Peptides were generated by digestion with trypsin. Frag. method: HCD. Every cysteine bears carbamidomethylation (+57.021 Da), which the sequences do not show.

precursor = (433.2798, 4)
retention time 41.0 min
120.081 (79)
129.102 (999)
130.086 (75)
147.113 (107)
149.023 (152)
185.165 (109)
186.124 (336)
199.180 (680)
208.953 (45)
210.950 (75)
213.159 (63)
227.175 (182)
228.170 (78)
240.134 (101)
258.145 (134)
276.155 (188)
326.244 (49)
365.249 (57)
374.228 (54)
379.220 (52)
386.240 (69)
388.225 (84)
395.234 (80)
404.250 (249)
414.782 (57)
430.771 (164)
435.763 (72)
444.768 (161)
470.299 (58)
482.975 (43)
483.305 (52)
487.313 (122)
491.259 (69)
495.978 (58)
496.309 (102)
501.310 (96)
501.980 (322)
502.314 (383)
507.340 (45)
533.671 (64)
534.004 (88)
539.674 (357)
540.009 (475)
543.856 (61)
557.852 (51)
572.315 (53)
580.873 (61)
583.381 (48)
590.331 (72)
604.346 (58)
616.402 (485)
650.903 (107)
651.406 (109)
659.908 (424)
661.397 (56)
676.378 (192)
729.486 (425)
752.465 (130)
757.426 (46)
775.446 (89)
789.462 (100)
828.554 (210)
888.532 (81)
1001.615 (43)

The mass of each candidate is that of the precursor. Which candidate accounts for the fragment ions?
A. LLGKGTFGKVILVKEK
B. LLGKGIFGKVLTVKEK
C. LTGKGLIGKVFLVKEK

Final answer: A, LLGKGTFGKVILVKEK. Number of matched b and y ions: 19 for A, 9 for B and 7 for C.

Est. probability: 99%
Peak identities: {"120.08": "immonium F", "129.10": "y1-H2O+", "130.09": "y1-NH3+", "147.11": "y1+", "185.17": "int(VI-CO)", "186.12": "int(GK)", "199.18": "a2+", "213.16": "int(VI)", "227.18": "b2+", "228.17": "int(KV)", "258.15": "y2-H2O+", "276.16": "y2+", "326.24": "int(VIL)", "365.25": "y6++", "386.24": "y3-H2O+", "404.25": "y3+", "414.78": "y7++", "470.30": "int(LVKE)", "482.98": "y13+++", "483.31": "y13+++ isotope", "501.31": "b10++", "501.98": "y14+++", "502.31": "y14+++ isotope", "507.34": "y9++", "539.67": "y15+++", "540.01": "y15+++ isotope", "557.85": "b11++", "580.87": "y10++", "616.40": "y5+", "650.90": "y12-H2O++", "651.41": "y12-H2O++ isotope", "659.91": "y12++", "729.49": "y6+", "752.47": "y14++", "757.43": "b8-NH3+", "828.55": "y7+", "1001.62": "b10+"}